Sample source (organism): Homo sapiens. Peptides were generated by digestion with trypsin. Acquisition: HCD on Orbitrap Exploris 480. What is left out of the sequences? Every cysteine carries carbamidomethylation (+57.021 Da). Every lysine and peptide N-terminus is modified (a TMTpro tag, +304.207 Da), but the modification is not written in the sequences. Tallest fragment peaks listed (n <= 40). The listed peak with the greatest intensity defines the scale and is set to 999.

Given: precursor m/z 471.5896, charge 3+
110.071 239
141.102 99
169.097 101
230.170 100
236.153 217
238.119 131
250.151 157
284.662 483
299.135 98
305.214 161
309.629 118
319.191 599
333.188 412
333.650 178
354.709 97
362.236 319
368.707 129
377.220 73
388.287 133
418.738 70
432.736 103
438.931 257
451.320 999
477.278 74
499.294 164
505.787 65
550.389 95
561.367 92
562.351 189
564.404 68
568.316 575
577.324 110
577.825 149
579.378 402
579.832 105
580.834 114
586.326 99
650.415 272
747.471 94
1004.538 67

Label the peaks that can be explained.
451.320: y1 +K
579.378: y2 +Q
650.415: y3 +A
747.471: y4 +P
362.236: b1 +G
499.294: b2 +H
250.151: b2^2
333.650: b3^2 +S[+79.9663]
561.367: y2-18
562.351: y2-17
477.278: y6-98^2
568.316: b3-98
284.662: b3-98^2
333.188: b4-98^2
368.707: b5-98^2
432.736: b6-98^2
438.931: precursor-98^3
141.102: int(PA-28)
169.097: int(PA)
110.071: imm H
305.214: intact tag

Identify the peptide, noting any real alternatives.
GHS[+79.9663]PAQK
Estimated probability: 0.99
Lower-ranked matches: none

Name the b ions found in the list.
b1, b2 and b3.

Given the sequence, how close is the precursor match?
A theoretical m/z of 471.5896 puts the error at 0.0 ppm.